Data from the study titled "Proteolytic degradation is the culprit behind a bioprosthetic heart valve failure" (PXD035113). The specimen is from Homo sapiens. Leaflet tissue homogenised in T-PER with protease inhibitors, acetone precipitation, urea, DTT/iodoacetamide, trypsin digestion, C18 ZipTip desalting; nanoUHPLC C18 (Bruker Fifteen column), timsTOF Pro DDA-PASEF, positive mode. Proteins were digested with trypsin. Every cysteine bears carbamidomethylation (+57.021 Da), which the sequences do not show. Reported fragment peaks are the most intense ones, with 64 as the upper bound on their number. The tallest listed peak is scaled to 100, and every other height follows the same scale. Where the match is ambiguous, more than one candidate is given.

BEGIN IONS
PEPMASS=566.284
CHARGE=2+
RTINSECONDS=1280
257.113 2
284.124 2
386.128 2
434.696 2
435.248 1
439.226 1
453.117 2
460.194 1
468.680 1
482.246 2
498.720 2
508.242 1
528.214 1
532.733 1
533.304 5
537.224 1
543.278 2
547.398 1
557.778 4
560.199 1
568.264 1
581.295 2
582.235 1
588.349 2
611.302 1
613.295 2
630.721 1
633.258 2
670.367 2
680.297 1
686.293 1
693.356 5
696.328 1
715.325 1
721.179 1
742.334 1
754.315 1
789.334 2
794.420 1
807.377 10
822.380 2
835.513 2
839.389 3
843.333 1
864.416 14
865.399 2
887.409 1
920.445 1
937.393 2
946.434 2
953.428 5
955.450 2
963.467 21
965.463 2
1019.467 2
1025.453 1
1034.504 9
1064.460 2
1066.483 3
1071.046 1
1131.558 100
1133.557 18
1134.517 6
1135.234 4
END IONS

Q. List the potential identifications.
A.
#1 PAVGNCSSALR (99%)

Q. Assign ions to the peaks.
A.
533.304: y5
807.377: y7
963.467: y9
1034.504: y10
439.226: b5
686.293: b7
946.434: y9-17
582.235: b6-17
1131.558: prec

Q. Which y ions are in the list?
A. y5, y7, y9 and y10.